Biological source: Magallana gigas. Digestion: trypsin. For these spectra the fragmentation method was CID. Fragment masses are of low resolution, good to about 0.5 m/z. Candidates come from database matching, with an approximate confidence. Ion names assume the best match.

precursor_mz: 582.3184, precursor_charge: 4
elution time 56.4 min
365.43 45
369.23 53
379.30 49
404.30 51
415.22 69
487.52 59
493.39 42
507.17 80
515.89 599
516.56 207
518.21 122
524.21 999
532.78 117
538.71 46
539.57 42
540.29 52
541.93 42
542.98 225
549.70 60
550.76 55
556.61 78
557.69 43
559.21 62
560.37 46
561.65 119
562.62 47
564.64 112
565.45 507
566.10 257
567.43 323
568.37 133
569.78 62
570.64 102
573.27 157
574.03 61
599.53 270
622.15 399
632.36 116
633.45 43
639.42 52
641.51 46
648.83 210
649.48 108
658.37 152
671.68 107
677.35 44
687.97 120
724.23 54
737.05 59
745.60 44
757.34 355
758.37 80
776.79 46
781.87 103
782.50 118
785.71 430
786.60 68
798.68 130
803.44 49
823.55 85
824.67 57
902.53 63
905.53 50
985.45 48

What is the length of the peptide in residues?
A total of 21 residues.

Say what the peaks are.
y3 +QTR 404.30
y5 +DL 632.36
y9^2 515.89
y10^2 +V 565.45
y11^2 +L 622.15
y12^2 +V 671.68
y14^2 +PM 785.71
y14^3 524.21
b6 658.37
b7 +V 757.34
b9 +PM 985.45
b10^2 +V 542.98
b11^2 +L 599.53
b12^2 +V 648.83
b13^2 +G 677.35
b15^2 +NK 798.68
b15^3 532.78
b17^2 +VD 905.53
y5 iso1 633.45
b7 iso1 758.37

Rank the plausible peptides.
VKDADEVPMVLVGNKVDLQTR
Reliability: 99%
Competing matches: nothing close

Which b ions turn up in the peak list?
b6, b7, b9, b10, b11, b12, b13, b15 and b17.

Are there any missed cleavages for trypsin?
2 altogether: after K2 and K15.

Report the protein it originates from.
small monomeric GTPase (CGI_10023395, K1QZJ6), residues 98 to 118; the same sequence is also encoded elsewhere (other genes: 4).